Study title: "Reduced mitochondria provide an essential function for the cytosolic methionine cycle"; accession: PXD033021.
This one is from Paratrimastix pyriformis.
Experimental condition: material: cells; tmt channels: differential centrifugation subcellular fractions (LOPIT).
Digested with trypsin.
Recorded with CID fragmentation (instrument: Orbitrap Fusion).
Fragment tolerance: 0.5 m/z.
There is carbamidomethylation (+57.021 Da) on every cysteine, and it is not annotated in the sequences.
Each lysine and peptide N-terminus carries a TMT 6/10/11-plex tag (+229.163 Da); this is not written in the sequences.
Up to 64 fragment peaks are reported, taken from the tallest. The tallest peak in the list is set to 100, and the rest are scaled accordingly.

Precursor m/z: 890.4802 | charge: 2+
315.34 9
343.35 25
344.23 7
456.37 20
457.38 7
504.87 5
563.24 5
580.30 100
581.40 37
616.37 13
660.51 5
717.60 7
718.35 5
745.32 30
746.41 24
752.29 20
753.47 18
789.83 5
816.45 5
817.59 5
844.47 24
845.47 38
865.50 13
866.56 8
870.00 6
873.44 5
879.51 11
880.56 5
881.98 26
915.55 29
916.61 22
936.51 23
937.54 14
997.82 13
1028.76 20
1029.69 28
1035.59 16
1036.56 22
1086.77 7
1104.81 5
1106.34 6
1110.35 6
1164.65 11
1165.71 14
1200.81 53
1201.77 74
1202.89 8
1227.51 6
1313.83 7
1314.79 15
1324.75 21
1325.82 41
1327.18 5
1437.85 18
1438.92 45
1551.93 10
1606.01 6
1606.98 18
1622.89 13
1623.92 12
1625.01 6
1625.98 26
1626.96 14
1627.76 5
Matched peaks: y4 at 580.30; y6 +GD at 752.29; y7 +L at 865.50; y8 +A at 936.51; y9 +V at 1035.59; y10 +E at 1164.65; y11 +C at 1324.75; y12 +L at 1437.85; b1 +L at 343.35; b2 +L at 456.37; b3 +C at 616.37; b4 +E at 745.32; b5 +V at 844.47; b6 +A at 915.55; b7 +L at 1028.76; b9 +GD at 1200.81; b10 +L at 1313.83; b12 +YE at 1606.01; y4-NH3 at 563.24; a1 at 315.34; a4 at 717.60; a5 at 816.45; b2+i at 457.38; y4+i at 581.40; y7+i at 866.56; b6+i at 916.61; y8+i at 937.54
First choice: LLCEVALGDLYER
Estimated confidence: very strong
Modified residues: only the fixed ones; Theoretical neutral mass: 1778.9440 Da; Precursor mass error: +1.1 ppm; Bond coverage: 10 of 12; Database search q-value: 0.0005; Protein: Poly [ADP-ribose] polymerase (PAPYR_5894, A0ABQ8UHS5); Location: 449-461; Organism: Paratrimastix pyriformis; Order not shown by the fragments: G8-D9, Y11-E12